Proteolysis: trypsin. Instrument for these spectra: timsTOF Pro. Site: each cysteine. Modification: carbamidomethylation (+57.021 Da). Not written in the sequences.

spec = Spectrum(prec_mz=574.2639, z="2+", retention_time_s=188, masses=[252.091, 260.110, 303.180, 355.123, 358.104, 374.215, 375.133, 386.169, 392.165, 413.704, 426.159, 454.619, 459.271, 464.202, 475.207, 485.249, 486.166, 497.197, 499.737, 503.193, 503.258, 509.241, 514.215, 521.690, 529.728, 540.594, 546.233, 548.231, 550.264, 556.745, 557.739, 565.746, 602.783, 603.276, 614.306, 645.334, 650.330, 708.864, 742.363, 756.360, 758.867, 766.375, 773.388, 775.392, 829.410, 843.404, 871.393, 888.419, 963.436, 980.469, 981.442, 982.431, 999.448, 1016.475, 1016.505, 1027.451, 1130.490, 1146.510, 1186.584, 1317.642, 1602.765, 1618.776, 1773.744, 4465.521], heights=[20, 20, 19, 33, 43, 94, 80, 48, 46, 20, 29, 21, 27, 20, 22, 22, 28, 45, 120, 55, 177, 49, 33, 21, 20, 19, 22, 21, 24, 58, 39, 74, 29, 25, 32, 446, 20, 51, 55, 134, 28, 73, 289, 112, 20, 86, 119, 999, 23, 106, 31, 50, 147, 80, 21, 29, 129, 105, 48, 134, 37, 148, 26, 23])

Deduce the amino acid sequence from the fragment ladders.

In neutral form, the 2+ precursor at m/z 574.2639 has a mass of 1146.513 Da.

y ions read from the C-terminal end; the starting point is water plus a proton (19.018):
y? 374.215: +355.197 = an open gap
y? 503.258: +129.043 = E
y? 645.334: +142.076 = perhaps A + A
y? 773.388: +128.054 = Q
y? 888.419: +115.031 = D
y? 1016.475: +128.056 = Q
Intact peptide (MH+) less the final y ion: 131.05 = M

b ions in order from the N-terminus, measured from a proton (1.007):
b2 260.110: +259.103 = possibly C(+57.02) + V, or M + Q (order not shown)
b3 375.133: +115.023 = D
b4 503.193: +128.060 = Q

Combined: MQDQ[142.076 Da]E[355.197 Da]. These steps give only the mass of each gap.

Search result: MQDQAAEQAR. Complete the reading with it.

The gap of 142.076 is AA, calculated 142.074.
The gap of 355.197 is QAR, calculated 355.197.
The peptide's calculated mass is 1146.509 Da.

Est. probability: 0.99
Annotated peaks: 374.215 [y3], 503.258 [y4], 645.334 [y6], 773.388 [y7], 888.419 [y8], 1016.475 [y9], 260.110 [b2], 375.133 [b3], 503.193 [b4], 485.249 [y4-H2O], 756.360 [y7-NH3], 871.393 [y8-NH3], 999.448 [y9-NH3], 499.737 [y9-H2O^2], 358.104 [b3-NH3], 486.166 [b4-NH3], 565.746 [precursor-NH3^2], 386.169 [int DQAA]